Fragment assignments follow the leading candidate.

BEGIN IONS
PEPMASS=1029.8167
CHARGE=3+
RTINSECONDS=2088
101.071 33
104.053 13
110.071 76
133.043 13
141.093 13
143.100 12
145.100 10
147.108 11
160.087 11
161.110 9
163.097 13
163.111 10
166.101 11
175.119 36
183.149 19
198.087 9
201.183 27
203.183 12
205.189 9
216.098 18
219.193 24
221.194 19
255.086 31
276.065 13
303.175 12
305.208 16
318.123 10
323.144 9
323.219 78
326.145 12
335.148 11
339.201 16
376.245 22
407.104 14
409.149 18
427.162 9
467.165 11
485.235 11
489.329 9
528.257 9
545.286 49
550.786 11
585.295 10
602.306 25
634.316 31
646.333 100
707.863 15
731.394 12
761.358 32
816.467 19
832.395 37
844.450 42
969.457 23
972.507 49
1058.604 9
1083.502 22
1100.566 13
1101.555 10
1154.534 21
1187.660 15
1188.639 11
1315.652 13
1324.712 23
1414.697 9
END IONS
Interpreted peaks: 175.119 is y1, 335.148 is y2, 545.286 is y4, 646.333 is y5, 761.358 is y6, 832.395 is y7, 969.457 is y8, 485.235 is y8^2, 1083.502 is y9, 1154.534 is y10, 634.316 is b3, 844.450 is b5, 972.507 is b6, 1100.566 is b7, 1315.652 is b9, 318.123 is y2-NH3, 528.257 is y4-NH3, 198.087 is QS-H2O internal, 216.098 is QS internal, 276.065 is C[+57.0215]D internal, 323.144 is ANH internal, 339.201 is PLQ internal, 407.104 is MC[+57.0215]D internal, 101.071 is immonium Q, 104.053 is immonium M, 110.071 is immonium H, 133.043 is immonium C(cam)
Peptide call: [+304.2054]-Q[-17.0265]MSPLQQSQVMC[+57.0215]DLANHADTPIC[+57.0215]R
Confidence in the match: more likely than not, 70%
Not ruled out: something else (less likely, 30%)
Neutral mass: 3086.428 Da

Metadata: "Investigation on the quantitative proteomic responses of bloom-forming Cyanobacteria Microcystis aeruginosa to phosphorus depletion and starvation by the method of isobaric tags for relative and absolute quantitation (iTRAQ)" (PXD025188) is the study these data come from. The sample comes from Microcystis aeruginosa. Sample conditions: strain: FACHB-905; material: cells; medium: BG-11 with varied phosphorus; time: 7 days; mixed conditions: phosphorus 5.4 mg/L (2 replicates), 0.054 mg/L (3 replicates), 0 mg/L (3 replicates); fraction: SCX fraction 8. The protein sample was treated with trypsin for digestion. Run on Q Exactive HF, fragmented with HCD.